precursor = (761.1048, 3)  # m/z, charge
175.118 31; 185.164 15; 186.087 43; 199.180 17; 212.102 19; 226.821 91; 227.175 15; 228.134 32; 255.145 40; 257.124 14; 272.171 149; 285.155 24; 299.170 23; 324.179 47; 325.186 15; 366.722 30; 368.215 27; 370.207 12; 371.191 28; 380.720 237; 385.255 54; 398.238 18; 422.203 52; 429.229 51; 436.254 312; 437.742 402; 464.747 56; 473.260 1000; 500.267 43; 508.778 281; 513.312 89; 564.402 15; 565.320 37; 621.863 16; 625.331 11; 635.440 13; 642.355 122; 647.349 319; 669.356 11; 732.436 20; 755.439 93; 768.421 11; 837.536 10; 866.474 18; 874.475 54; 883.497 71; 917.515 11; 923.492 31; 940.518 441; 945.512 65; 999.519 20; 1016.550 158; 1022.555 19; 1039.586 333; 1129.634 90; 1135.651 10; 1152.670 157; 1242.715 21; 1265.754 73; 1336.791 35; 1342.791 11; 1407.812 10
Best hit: [+304.2071]-MPNLNAALIVGQLEQLPR [firm, 99%]
PTMs: a TMTpro tag on the N-terminus
Calculated monoisotopic mass: 2280.2949 Da
Precursor error: -1.0 ppm
Explained intensity: 55%
Cleavages seen: 15 of 17
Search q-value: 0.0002
Organism: Bdellovibrio bacteriovorus
Neutral mass: 2280.293 Da
Order not fixed by the main ion series: P2-N3, L4-N5
Identified fragments: [(940.518, "y8"), (1039.586, "y9"), (647.349, "b3"), (436.254, "b1"), (1016.550, "b7"), (1152.670, "y10"), (272.171, "y2"), (642.355, "y5"), (755.439, "y6"), (1129.634, "b8"), (513.312, "y4"), (1265.754, "y11"), (883.497, "y7"), (945.512, "b6"), (385.255, "y3"), (874.475, "b5"), (186.087, "internal NA"), (255.145, "y2-NH3"), (1336.791, "y12"), (228.134, "internal NL"), (175.118, "y1"), (923.492, "y8-NH3"), (371.191, "internal QLE"), (285.155, "internal VGQ"), (299.170, "internal LNA"), (1242.715, "b9"), (999.519, "b7-NH3"), (212.102, "internal PN"), (1022.555, "y9-NH3"), (866.474, "y7-NH3"), (398.238, "internal IVGQ"), (199.180, "internal LI-CO"), (227.175, "internal LI"), (325.186, "internal PNL"), (257.124, "internal NAA"), (370.207, "internal LNAA"), (625.331, "y5-NH3"), (917.515, "a6"), (1135.651, "y10-NH3")]

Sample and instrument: Source organism: Bdellovibrio bacteriovorus HD100. Sample details: strain: HD100 and K-12 MG1655; material: cell pellet; genotype: wild type; medium: Ca/HEPES buffer. Protease: trypsin. Data were collected on Orbitrap Fusion Lumos.